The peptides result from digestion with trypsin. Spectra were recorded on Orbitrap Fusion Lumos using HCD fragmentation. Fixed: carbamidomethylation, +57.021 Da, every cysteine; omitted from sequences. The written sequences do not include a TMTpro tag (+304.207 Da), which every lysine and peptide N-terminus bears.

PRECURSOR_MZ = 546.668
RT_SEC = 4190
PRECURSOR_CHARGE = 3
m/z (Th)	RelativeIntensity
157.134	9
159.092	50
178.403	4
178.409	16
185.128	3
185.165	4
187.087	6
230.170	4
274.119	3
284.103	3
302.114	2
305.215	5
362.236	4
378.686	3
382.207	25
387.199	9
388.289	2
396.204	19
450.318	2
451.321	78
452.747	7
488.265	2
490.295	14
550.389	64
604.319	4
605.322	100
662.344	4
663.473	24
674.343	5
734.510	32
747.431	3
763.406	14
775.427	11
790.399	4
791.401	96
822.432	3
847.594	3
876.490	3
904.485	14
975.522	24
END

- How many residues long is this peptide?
  The peptide has 9 residues.

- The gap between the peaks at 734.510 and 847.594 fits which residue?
  The spacing of 113.084 matches leucine or isoleucine (L/I), whose residue mass is 113.084.

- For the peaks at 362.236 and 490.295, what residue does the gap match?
  gap=128.059; residue=glutamine (Q); residue mass=128.059

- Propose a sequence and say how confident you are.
  #1 GQDWIALVK: very strong, 99%

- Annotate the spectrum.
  {"int IA-CO": 157.134, "imm W": 159.092, "int IA": 185.128, "int DW-CO": 274.119, "int DW": 302.114, "whole tag": 305.215, "b1": 362.236, "y1": 451.321, "b2": 490.295, "y2": 550.389, "b3": 605.322, "y3": 663.473, "y4": 734.510, "a4": 763.406, "b4": 791.401, "y5": 847.594, "a5": 876.490, "b5": 904.485, "b6": 975.522}

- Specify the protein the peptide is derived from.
  Isoform 2 of PHD finger protein 20-like protein 1 (PHF20L1, A8MW92-2), residues 142 to 150.

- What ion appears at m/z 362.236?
  The m/z 362.236 peak is b1, meaning the first residue (G), charge 1+.

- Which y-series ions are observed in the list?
  y1, y2, y3, y4 and y5.

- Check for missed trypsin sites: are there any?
  Zero missed sites.